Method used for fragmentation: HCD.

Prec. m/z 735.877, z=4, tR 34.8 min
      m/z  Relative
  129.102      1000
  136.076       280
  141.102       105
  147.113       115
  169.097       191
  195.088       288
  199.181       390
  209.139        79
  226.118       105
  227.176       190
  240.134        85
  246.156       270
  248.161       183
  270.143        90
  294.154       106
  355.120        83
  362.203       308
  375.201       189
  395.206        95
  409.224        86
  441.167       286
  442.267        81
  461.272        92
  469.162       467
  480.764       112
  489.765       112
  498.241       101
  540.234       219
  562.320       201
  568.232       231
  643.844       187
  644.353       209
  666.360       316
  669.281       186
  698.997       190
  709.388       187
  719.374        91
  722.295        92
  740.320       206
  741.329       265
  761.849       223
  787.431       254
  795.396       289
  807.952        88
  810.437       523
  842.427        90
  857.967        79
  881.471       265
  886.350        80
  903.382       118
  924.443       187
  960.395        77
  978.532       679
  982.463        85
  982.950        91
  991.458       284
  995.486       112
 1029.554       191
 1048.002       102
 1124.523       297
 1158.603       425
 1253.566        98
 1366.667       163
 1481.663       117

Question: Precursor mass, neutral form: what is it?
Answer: M = (m/z − 1.00728) × 4 = 2939.479 Da.

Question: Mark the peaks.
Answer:
147.113 → y1 +K
248.161 → y2 +T
362.203 → y3 +N
461.272 → y4 +V
562.320 → y5 +T
709.388 → y6 +F
810.437 → y7 +T
881.471 → y8 +A
978.532 → y9 +P
489.765 → y9^2+
469.162 → b4
568.232 → b5 +V
669.281 → b6 +T
740.320 → b7 +A
903.382 → b8 +Y
960.395 → b9 +G
761.849 → b15^2+
129.102 → y1-18
480.764 → y9-18^2+
722.295 → b7-18
886.350 → b8-17
441.167 → a4
540.234 → a5
270.143 → int(PAT)
294.154 → int(GHV)
355.120 → int(C[Carbamidomethyl]GH)
395.206 → int(GHVT)
136.076 → immonium Y

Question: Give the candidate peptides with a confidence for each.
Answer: NC[Carbamidomethyl]GHVTAYGPGLTHGVVNKPATFTVNTK [firm, 99%]

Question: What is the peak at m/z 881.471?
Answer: That peak, m/z 881.471, is y8: the last 8 residues (ATFTVNTK), charge 1+.

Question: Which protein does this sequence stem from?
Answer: Filamin-A (FLNA, P21333), residues 1864 to 1891.

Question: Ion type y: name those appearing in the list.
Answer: y1, y2, y3, y4, y5, y6, y7, y8 and y9.

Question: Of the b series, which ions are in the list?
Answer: b4, b5, b6, b7, b8, b9 and b15.